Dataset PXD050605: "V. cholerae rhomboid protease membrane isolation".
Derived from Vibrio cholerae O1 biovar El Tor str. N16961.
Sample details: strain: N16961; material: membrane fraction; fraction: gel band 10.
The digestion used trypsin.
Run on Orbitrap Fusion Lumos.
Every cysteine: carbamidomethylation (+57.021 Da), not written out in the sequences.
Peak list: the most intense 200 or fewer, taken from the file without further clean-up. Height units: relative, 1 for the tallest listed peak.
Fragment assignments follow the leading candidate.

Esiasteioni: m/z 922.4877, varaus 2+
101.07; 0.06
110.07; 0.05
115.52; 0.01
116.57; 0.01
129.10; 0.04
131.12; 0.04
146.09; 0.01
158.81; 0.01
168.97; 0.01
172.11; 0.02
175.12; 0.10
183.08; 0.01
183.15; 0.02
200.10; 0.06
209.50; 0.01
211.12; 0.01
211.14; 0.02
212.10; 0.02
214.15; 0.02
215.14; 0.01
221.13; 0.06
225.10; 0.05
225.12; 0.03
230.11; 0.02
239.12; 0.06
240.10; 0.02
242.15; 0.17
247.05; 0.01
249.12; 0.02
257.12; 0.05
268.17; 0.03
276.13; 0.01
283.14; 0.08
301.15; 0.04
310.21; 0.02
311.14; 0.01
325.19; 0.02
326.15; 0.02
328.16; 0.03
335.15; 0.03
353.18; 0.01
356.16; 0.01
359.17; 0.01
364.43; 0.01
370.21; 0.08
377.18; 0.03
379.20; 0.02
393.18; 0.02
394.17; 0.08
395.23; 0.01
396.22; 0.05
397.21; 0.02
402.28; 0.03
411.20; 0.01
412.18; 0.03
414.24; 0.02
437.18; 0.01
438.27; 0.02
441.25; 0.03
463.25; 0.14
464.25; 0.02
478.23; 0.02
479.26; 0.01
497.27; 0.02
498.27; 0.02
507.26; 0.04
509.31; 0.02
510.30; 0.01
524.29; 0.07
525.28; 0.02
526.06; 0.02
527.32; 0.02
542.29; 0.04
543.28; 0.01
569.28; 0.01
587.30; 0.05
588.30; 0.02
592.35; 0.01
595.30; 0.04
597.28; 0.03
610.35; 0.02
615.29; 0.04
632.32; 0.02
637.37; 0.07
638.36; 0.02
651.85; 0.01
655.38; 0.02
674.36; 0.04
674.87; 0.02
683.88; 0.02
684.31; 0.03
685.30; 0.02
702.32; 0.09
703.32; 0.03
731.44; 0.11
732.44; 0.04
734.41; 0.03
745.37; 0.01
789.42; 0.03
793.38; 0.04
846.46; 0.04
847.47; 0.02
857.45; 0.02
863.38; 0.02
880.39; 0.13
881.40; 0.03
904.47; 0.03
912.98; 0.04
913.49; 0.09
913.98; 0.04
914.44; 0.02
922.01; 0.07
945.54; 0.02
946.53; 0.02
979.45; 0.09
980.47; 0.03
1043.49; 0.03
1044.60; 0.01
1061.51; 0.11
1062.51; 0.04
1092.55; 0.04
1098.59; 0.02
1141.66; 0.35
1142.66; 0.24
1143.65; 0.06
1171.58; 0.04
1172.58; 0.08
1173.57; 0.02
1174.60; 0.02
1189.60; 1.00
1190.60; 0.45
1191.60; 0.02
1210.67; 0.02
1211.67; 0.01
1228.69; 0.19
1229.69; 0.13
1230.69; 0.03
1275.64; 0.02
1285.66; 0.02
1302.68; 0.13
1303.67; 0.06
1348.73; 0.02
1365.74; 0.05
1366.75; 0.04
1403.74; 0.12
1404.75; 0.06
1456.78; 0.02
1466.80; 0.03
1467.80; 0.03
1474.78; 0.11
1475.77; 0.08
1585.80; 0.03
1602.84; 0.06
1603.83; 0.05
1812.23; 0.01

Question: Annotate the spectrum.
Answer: 1189.60: y10, 1190.60: y10 iso1, 242.15: b2, 463.25: y3, 880.39: y7, 1302.68: y11, 1403.74: y12, 1474.78: y13, 913.49: parent-H2O(2+), 283.14: internal-QAT-H2O, 370.21: b3, 1475.77: y13 iso1, 1172.58: y10-NH3, 637.37: b6-H2O, 524.29: b5-H2O, 1303.67: y11 iso1, 1404.75: y12 iso1, 101.07: immonium Q, 200.10: internal-QA, 1602.84: y14, 257.12: internal-QQ, 1603.83: y14 iso1, 595.30: y10(2+), 301.15: internal-QAT, 542.29: b5, 1092.55: y9, 129.10: y1-H2O, 1171.58: y10-H2O, 441.25: b4, 881.40: y7 iso1, 225.12: b2-NH3, 1585.80: y14-NH3, 328.16: internal-QQA, 1285.66: y11-NH3, 464.25: y3 iso1, 211.14: internal-LP, 655.38: b6, 1191.60: y10 iso2, 214.15: a2, 414.24: internal-QATL, 172.11: internal-QA-CO, 183.15: internal-LP-CO, 638.36: b6-NH3, 310.21: internal-PIV, 353.18: b3-NH3, 215.14: internal-TL, 651.85: y11(2+)

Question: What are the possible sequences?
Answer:
1. LQQATLPIVSNTDCRK - very high, 99%

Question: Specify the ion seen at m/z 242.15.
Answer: m/z 242.15 is assigned as b2, that is, the first 2 residues (LQ), charge 1+.

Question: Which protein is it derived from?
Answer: Chymotrypsinogen B (P00767, Bos taurus), residues 155 to 170.

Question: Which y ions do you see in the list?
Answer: y3, y7, y9, y10, y11, y12, y13 and y14.

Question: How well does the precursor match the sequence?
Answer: Expected m/z 922.4884; deviation -0.7 ppm.